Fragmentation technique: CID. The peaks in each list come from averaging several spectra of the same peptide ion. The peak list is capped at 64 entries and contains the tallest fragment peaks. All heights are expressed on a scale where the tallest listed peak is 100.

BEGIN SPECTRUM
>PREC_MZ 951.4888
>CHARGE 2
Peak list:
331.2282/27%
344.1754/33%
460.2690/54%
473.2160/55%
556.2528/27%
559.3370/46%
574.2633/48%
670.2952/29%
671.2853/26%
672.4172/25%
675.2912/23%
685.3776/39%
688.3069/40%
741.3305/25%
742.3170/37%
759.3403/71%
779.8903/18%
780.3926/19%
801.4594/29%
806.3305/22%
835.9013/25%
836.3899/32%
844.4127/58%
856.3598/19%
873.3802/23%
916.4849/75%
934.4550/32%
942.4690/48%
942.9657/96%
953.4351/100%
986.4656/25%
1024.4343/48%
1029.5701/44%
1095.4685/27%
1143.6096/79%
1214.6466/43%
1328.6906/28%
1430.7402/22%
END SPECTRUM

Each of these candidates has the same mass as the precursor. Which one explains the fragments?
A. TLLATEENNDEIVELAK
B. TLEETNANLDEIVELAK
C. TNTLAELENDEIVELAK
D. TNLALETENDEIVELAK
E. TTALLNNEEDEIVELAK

Candidate B. b and y ions matched: 8 for A, 19 for B, 7 for C, 7 for D and 7 for E.

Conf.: high
Annotation:
mz,ion
331.2282,y3
460.2690,y4
559.3370,y5
672.4172,y6
801.4594,y7
916.4849,y8
1029.5701,y9
1143.6096,y10
1214.6466,y11
1328.6906,y12
779.8903,y14^2
844.4127,y15^2
344.1754,b3
473.2160,b4
574.2633,b5
688.3069,b6
759.3403,b7
873.3802,b8
986.4656,b9
835.9013,y15-NH3^2
556.2528,b5-H2O
670.2952,b6-H2O
671.2853,b6-NH3
741.3305,b7-H2O
742.3170,b7-NH3
856.3598,b8-NH3
942.4690,p-H2O^2
942.9657,p-NH3^2
780.3926,y14^2 iso1
836.3899,y15-NH3^2 iso1